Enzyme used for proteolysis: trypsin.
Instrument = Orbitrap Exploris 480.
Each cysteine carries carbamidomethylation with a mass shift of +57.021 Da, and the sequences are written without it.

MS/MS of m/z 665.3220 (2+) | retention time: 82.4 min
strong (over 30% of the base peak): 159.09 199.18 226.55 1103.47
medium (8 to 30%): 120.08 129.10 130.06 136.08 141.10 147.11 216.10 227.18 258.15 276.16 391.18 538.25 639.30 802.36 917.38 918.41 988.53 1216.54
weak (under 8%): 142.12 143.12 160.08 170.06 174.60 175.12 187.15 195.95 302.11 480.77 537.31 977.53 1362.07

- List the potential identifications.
  * LLWDYTFDEK	99%

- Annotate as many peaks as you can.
  120.08  imm F
129.10  y1-H2O
136.08  imm Y
147.11  y1
159.09  imm W
199.18  a2
227.18  b2
258.15  y2-H2O
276.16  y2
302.11  internal WD
391.18  y3
538.25  y4
639.30  y5
802.36  y6
917.38  y7
1103.47  y8
1216.54  y9

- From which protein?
  Actin-related protein 2 (DAEQUDRAFT_727591, A0A165PWI6, Daedalea quercina), residues 85 to 94; number of other genes with the same peptide: 1.